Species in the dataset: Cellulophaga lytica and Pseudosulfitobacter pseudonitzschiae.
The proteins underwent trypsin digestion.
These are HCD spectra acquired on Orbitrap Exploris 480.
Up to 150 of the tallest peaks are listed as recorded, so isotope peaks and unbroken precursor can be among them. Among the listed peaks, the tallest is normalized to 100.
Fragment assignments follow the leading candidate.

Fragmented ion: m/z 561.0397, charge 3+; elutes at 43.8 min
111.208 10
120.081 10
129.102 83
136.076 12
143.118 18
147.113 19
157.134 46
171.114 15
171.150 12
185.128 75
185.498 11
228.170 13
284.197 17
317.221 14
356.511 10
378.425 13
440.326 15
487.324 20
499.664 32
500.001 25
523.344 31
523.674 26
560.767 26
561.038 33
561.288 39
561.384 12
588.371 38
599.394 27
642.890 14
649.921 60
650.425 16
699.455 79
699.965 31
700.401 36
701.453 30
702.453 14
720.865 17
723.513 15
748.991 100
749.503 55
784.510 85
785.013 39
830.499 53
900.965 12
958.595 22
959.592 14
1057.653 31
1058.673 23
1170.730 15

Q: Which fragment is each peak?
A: 147.113 y1 | 317.221 y3 | 487.324 y5 | 588.371 y6 | 701.453 y7 | 830.499 y8 | 958.595 y9 | 1057.653 y10 | 1170.730 y11 | 649.921 y12^2 | 699.455 y13^2 | 748.991 y14^2 | 499.664 y14^3 | 784.510 y15^2 | 523.344 y15^3 | 185.128 b2 | 284.197 b3 | 723.513 b7 | 129.102 y1-18 | 157.134 a2 | 561.038 p^3 | 143.118 internal-AV-28 | 171.114 internal-AV | 228.170 internal-VK | 440.326 internal-VVKL | 500.001 y14^3 13C | 523.674 y15^3 13C | 650.425 y12^2 13C | 702.453 y7 13C | 785.013 y15^2 13C | 959.592 y9 13C

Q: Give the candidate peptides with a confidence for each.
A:
* LAVVKLVKELTGLGLK 0.99